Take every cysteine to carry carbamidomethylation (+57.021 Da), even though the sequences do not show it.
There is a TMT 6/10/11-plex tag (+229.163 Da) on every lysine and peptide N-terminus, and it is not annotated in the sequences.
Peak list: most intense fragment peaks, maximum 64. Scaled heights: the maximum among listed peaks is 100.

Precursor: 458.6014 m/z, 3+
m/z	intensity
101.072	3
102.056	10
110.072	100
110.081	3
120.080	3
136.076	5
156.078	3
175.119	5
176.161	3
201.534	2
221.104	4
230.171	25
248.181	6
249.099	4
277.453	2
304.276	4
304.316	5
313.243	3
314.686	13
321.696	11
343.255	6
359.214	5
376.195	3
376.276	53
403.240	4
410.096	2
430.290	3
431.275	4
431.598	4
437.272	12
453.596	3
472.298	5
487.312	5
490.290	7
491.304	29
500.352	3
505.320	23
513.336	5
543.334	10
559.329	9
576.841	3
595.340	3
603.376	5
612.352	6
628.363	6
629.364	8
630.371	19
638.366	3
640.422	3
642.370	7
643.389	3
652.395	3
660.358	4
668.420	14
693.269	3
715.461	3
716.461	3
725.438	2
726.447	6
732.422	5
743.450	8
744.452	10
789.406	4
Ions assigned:
  376.276 y1 +K
  505.320 y2 +E
  642.370 y3 +H
  321.696 y3++
  343.255 b1 +L
  490.290 b2 +M(ox)
  603.376 b3 +L
  732.422 b4 +E
  487.312 y2-H2O
  668.420 b4-CH4SO
  437.272 p-CH4SO+++
  102.056 imm E
  110.072 imm H
  230.171 intact tag
Ranked matches:
1. LM(ox)LEHEK	99%
Modified residues: oxidation on M2
Calculated mass: 1372.7790 Da
Mass error: +2.4 ppm
Intensity explained: 52%
Backbone bonds with an ion: 6 of 6
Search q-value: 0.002
Order not fixed by the main ion series: none

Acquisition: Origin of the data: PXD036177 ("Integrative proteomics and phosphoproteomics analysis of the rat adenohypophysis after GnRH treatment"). This one is from Rattus norvegicus. Recorded for this sample: material: adenohypophysis; multiplexed conditions: negative control and GnRH (gonadorelin) treated. Digestion was done with trypsin. Instrument used: Q Exactive HF. Fragmentation used: HCD.